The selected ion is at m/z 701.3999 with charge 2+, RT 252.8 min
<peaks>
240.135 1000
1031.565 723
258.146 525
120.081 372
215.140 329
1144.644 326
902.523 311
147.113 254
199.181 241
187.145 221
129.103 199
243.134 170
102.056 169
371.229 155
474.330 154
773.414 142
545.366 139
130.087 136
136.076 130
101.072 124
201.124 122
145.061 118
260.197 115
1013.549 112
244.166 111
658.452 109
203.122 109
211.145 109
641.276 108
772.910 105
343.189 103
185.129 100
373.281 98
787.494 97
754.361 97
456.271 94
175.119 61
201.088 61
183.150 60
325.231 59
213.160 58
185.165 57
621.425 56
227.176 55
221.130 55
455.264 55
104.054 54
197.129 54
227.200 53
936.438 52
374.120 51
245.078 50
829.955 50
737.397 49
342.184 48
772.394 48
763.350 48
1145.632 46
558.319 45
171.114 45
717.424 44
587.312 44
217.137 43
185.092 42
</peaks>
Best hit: [+43.0058]-TLIEDEIATILK
Estimated probability: 99%
Calculated mass: 1400.7763 Da
Mass error: +6.4 ppm
Protein match: Serine/threonine-protein kinase 3 (STK3, Q13188)
Protein positions: 117-128
Species: Homo sapiens
Measured neutral mass: 1400.785 Da
Stretches of unproven order: none
Identified fragments:
Imm-E: 102.056
y1-H2O: 129.103
y1-NH3: 130.087
b1: 145.061
y1: 147.113
IA internal: 185.129
TI-CO internal: 187.145
TI-H2O internal: 197.129
LI-CO internal: 199.181
TI internal: 215.140
LI internal: 227.176
b2-H2O: 240.135
IE internal: 243.134
ED internal: 245.078
b2: 258.146
y2: 260.197
b3: 371.229
y3: 373.281
EDE internal: 374.120
y4: 474.330
y5: 545.366
y6: 658.452
y7: 787.494
y8: 902.523
y9-H2O: 1013.549
y9: 1031.565
y10: 1144.644

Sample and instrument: The sample analysed here came from Homo sapiens. Recorded for this sample: material: cell line; strain: IGROV1. Protein digestion was performed with trypsin. Fragmented by HCD.